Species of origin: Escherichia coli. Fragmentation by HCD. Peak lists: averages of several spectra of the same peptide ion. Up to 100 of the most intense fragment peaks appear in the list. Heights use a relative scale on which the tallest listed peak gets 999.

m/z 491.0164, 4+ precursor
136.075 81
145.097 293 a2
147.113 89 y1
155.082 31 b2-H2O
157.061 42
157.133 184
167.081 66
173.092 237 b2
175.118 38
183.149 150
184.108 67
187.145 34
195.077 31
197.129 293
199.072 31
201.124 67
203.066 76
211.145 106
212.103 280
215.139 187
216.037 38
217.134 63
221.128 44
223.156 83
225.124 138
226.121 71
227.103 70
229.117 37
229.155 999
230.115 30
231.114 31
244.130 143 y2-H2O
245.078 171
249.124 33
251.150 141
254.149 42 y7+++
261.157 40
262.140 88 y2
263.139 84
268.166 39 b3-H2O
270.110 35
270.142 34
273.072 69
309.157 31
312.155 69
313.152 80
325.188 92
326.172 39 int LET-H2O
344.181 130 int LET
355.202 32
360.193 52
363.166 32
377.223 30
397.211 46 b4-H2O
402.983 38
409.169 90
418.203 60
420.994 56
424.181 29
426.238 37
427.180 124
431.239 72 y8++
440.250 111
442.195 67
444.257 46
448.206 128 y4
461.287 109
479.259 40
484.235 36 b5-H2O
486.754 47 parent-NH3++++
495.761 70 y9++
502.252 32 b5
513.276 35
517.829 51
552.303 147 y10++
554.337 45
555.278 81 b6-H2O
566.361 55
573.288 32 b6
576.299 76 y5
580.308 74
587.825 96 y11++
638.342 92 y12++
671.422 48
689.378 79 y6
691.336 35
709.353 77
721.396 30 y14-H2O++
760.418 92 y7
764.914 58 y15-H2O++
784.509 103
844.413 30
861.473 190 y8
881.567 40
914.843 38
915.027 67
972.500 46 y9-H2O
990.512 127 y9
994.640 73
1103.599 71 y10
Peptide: TAIESALTALETALKGEDK, confident
Cleavages seen: 14 of 18
Source protein: Chaperone protein DnaK (dnaK, P0A6Y8)
Residues: 563-581
Species: Escherichia coli
Residues the ladder does not order: T1-A2, I3-S5, G16-E17